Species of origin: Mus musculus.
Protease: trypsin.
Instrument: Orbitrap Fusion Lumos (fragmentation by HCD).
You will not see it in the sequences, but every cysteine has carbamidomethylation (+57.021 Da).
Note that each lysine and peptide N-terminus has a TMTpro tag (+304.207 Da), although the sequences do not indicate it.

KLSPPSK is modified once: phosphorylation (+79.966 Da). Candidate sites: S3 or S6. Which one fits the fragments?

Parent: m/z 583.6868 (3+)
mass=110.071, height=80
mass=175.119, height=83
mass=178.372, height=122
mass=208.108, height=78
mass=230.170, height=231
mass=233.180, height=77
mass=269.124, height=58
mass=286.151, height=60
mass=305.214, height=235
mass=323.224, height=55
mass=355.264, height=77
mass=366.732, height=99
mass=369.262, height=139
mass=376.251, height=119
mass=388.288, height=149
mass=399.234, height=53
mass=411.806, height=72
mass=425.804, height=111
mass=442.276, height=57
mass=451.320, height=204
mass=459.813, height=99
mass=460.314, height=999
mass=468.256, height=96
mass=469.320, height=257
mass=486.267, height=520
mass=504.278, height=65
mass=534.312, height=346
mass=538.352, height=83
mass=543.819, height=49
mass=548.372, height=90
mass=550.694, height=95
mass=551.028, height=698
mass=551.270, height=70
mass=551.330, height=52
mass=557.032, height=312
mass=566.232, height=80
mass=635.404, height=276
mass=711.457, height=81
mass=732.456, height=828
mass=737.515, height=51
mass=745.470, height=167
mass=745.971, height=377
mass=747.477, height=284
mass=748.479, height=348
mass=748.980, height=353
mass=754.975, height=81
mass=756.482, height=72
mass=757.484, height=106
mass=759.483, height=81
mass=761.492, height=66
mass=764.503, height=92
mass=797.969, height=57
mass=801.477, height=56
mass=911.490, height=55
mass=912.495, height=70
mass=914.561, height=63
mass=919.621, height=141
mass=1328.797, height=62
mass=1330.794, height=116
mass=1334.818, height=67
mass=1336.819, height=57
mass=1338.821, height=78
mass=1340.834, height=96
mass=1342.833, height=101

y(4)^2 at 366.732, y(3) at 635.404 and y(4) at 732.456 will fit S3 but will not fit S6. Modification site S3, peptide KLS(+79.97)PPSK.

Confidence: 0.99
Labelled peaks: {"305.21": "intact tag", "366.73": "y(4)^2", "369.26": "b(1)^2", "425.80": "b(2)^2", "451.32": "y(1)", "460.31": "b(3)-H3PO4^2", "538.35": "y(2)", "551.03": "p-H3PO4^3", "635.40": "y(3)", "732.46": "y(4)", "737.52": "b(1)", "801.48": "y(5)-H3PO4", "914.56": "y(6)-H3PO4", "919.62": "b(3)-H3PO4"}